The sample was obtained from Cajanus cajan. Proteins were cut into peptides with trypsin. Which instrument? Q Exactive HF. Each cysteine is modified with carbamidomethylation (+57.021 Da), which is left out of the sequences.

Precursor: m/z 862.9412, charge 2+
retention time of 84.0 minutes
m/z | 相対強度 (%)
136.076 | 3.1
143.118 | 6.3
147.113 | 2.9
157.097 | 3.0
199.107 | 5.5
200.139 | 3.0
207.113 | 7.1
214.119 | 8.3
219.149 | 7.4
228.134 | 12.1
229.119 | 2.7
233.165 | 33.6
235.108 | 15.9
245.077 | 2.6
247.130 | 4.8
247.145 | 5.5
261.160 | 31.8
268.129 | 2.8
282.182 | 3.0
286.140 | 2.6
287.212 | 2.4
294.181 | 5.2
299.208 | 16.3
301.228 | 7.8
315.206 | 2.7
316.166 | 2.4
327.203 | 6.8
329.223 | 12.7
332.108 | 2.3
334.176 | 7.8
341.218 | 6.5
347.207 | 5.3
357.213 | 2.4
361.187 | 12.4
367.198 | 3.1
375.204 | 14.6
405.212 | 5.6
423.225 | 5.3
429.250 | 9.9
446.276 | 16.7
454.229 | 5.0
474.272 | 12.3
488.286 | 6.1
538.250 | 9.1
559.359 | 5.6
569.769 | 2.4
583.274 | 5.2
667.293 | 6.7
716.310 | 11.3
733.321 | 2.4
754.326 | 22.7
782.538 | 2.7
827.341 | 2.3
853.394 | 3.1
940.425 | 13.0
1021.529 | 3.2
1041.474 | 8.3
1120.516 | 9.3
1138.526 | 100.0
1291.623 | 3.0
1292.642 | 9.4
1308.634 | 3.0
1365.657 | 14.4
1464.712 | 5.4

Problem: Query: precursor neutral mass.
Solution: 1723.868 Da; that is (m/z − 1.00728) times 2.

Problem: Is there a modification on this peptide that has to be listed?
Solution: None.

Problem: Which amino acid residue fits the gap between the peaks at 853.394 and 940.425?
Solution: Between the peaks lies a gap of 87.031, matching serine (S), for which the residue mass is 87.032.

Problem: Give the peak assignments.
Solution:
147.113 y1 +K
294.181 y2 +F
423.225 y3 +E
538.250 y4 +D
667.293 y5 +E
754.326 y6 +S
853.394 y7 +V
940.425 y8 +S
1041.474 y9 +T
1138.526 y10 +P
569.769 y10^2+
1308.634 y12 +GI
1365.657 y13 +G
1464.712 y14 +V
261.160 b2 +IF
474.272 b5 +VGG
405.212 y3-H2O
1120.516 y10-H2O
233.165 a2
446.276 a5
157.097 int(VG)
199.107 int(PT)
214.119 int(VGG)
219.149 int(FV-CO)
228.134 int(GGI)
245.077 int(ED)
247.145 int(FV)
268.129 int(PTS-H2O)
286.140 int(PTS)
327.203 int(VGGI)
332.108 int(SED)
361.187 int(FVGG)

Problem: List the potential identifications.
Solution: IFVGGIPTSVSEDEFK - 0.99

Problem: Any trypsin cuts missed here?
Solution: No missed cleavages.

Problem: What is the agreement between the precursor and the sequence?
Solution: Using the theoretical m/z of 862.9407, one obtains an error of +0.6 ppm.

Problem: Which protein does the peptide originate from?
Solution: RRM domain-containing protein (KK1_026465, A0A151SAA5), residues 108 to 123.